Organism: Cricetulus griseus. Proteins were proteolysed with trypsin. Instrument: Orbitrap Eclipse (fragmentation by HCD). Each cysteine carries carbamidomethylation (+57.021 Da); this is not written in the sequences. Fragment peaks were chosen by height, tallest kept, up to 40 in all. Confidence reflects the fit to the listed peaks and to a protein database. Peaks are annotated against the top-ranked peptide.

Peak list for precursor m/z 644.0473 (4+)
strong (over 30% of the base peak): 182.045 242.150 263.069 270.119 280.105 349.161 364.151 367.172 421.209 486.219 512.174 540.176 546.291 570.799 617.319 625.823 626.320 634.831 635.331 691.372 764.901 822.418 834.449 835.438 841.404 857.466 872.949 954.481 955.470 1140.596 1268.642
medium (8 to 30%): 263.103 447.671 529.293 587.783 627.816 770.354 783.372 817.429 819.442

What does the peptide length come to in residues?
24 residues.

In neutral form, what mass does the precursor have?
2572.160 Da, calculated as (m/z − 1.00728) × 4.

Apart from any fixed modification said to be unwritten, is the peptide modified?
Modified: yes (oxidation on M2).

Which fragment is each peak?
270.119 → y3
367.172 → y4
617.319 → y6
841.404 → y8
421.209 → y8++
954.481 → y9
1140.596 → y11
570.799 → y11++
1268.642 → y12
634.831 → y12++
691.372 → y13++
764.901 → y14++
822.418 → y15++
872.949 → y16++
263.069 → b2
540.176 → b5
349.161 → y4-H2O
625.823 → y12-H2O++
626.320 → y12-NH3++
242.150 → int. IQ
263.103 → int. DF
364.151 → int. TDF
635.331 → y12++ isotope

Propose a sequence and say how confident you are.
DM[Oxidation]GGYSTTTDFIQSVISHLHPHGG, very strong

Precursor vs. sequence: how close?
Calculated m/z: 644.0486; error: -2.0 ppm.